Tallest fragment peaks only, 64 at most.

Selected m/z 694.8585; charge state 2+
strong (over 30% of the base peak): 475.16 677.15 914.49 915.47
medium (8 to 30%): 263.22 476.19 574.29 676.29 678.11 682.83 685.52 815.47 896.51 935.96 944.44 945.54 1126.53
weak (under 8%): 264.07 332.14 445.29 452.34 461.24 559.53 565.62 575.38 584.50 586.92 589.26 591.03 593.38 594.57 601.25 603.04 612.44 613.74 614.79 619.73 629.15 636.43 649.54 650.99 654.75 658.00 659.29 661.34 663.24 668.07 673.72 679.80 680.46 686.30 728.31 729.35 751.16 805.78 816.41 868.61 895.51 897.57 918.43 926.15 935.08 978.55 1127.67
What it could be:
* FALIESGPVPDPF [99%]
Modified residues: none
Calculated mass: 1387.7024 Da
Precursor error: +0.1 ppm
Share of listed intensity explained: 54%
Cleavages seen: 5 of 12
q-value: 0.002
Organism: Ceratopteris richardii
Neutral mass: 1387.702 Da
Cleavage: one end was not made by the enzyme
Residues the ladder does not order: F1-L3, E5-S6, G7-V9, P10-D11, P12-F13
Peak identities: y2 = 263.22, b3 = 332.14, b4 = 445.29, y4 = 475.16, y4+i = 476.19, y5 or b5 = 574.29, b6 = 661.34, y7 = 728.31, b8 or y8 = 815.47, b9-H2O = 896.51, b9-H2O+i = 897.57, b9 = 914.49, b9+i = 915.47, y9 = 944.44, y9+i = 945.54, b11 = 1126.53, b11+i = 1127.67

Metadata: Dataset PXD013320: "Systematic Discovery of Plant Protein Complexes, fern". Species of origin: Ceratopteris richardii. Experimental condition: run type: fraction series; material: frond extract; extract: native extract, size exclusion chromatography. Enzyme used for proteolysis: trypsin. The experiment used Orbitrap Fusion as its mass spectrometer. Expect fragment mass errors of up to 0.5 m/z.